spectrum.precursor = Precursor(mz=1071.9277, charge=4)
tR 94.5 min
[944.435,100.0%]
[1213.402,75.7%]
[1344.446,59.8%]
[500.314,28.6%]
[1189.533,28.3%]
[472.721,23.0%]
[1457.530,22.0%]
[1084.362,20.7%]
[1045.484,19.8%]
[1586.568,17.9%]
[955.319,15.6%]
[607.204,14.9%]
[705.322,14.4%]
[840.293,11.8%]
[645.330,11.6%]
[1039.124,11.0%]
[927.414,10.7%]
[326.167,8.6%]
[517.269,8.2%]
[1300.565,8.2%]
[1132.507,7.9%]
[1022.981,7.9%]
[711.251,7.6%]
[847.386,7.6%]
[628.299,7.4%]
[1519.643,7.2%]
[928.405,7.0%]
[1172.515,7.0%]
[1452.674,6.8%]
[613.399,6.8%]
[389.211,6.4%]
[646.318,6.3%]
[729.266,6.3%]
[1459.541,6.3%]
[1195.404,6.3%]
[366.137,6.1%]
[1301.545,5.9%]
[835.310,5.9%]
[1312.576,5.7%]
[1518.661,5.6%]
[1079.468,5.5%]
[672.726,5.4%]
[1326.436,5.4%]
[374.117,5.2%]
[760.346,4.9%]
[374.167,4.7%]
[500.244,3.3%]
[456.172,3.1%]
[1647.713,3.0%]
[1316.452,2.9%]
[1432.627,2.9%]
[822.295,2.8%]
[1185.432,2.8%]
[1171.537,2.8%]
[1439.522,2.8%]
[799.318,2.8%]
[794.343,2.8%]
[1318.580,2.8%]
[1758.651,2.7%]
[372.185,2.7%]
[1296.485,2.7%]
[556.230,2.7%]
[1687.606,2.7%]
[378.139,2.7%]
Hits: {"DLHDDDEDEEMLETADGESM[Oxidation]NTEESNQGSTPSDQQQNK": "99%"}
Modifications: oxidation on M20 | Chemical formula: C165H254N48O82S2 | Calculated mass: 4283.6623 Da | Mass error: +4.5 ppm | Share of listed intensity explained: 77% | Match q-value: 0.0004 | Protein: Protein phosphatase 1 regulatory inhibitor subunit 2 (PPP1R2, F6T1H7) | Protein's organism: Macaca mulatta | Measured neutral mass: 4283.682 Da | Stretches of unproven order: D1-D6, D16-E23, S25-Q27, Q36-K38
Annotated peaks:
mz,ion
372.185,y3-NH3
374.117,internal EDE
389.211,y3
472.721,y8 2+
500.244,y4-NH3
517.269,y4
556.230,internal PSDQQ
607.204,b10 2+
628.299,y5-NH3
645.330,y5
672.726,b11 2+
711.251,b6
729.266,b12 2+
760.346,y6
835.310,b14-H2O 2+
840.293,b7
847.386,y7
927.414,y8-NH3
944.435,y8
955.319,b8
1045.484,y9
1084.362,b9
1132.507,y10
1172.515,y11-NH3
1189.533,y11
1195.404,b10-H2O
1213.402,b10
1300.565,y12-NH3
1316.452,a11
1326.436,b11-H2O
1344.446,b11
1439.522,b12-H2O
1457.530,b12
1518.661,y14
1586.568,b13
1647.713,y15
1687.606,b14
1758.651,b15

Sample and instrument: Organisms in this study: Macaca mulatta and Rattus norvegicus. Conditions of this sample: material: dorsolateral prefrontal cortex; time: 19.5 years of age; age group: aged, low tau phosphorylation; extract: heat-stable fraction, TiO2 phosphopeptide enrichment. Digestion protease: trypsin. Data acquired on Q Exactive.